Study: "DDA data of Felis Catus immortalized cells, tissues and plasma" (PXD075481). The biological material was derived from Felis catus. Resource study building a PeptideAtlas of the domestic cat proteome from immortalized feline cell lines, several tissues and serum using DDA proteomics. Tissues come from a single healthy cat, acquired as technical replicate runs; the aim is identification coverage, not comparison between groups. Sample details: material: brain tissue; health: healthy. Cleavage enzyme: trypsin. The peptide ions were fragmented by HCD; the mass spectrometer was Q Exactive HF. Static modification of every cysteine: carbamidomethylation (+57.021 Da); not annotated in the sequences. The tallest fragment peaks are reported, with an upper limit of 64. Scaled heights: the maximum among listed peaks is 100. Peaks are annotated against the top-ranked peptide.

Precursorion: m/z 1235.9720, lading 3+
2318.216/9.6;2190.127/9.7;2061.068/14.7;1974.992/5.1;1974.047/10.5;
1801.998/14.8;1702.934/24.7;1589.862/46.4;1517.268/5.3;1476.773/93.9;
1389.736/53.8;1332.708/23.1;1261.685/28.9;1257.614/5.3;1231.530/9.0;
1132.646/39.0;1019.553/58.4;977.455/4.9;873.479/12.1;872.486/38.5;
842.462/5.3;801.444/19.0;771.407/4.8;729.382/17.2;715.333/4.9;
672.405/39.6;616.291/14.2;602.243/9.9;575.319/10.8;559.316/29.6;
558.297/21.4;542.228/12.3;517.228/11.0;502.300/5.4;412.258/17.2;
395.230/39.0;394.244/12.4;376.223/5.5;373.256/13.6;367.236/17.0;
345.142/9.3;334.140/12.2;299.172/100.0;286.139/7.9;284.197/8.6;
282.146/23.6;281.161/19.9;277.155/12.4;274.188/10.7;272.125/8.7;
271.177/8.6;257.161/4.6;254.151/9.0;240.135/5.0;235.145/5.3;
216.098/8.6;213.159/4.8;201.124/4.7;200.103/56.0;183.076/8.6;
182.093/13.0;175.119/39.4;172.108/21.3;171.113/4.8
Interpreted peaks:
b(3)	299.172
y(14)	1476.773
y(9)	1019.553
b(2)	200.103
y(13)	1389.736
y(15)	1589.862
y(6)	672.405
y(1)	175.119
b(4)-NH3	395.230
y(10)	1132.646
y(8)	872.486
y(5)	559.316
y(11)	1261.685
y(16)	1702.934
b(3)-NH3	282.146
y(12)	1332.708
b(5)-NH3	558.297
a(2)	172.108
b(3)-H2O	281.161
y(7)	801.444
b(4)	412.258
y(17)	1801.998
y(20)	2061.068
y(3)	373.256
b(2)-H2O	182.093
int. LY	277.155
b(4)-H2O	394.244
b(5)	575.319
y(2)	274.188
y(19)	1974.047
y(21)	2190.127
y(22)	2318.216
int. SQE	345.142
int. EAA	272.125
b(2)-NH3	183.076
int. AVL	284.197
a(3)	271.177
int. SQ	216.098
int. GEV	286.139
int. VLY	376.223
y(4)	502.300
b(12)-H2O	1257.614
b(7)-H2O	771.407
int. AV	171.113
int. VL	213.159
int. LS	201.124
y(2)-NH3	257.161
Candidate: QAVLYVDSQEAALKESGDVLLSGAEIFAELGEVVR [99%]
Error: -5.6 ppm | Intensity explained: 87% | Cleavages seen: 25 of 34 | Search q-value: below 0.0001 | Residues the ladder does not order: Q1-A2, V6-L13, G17-D18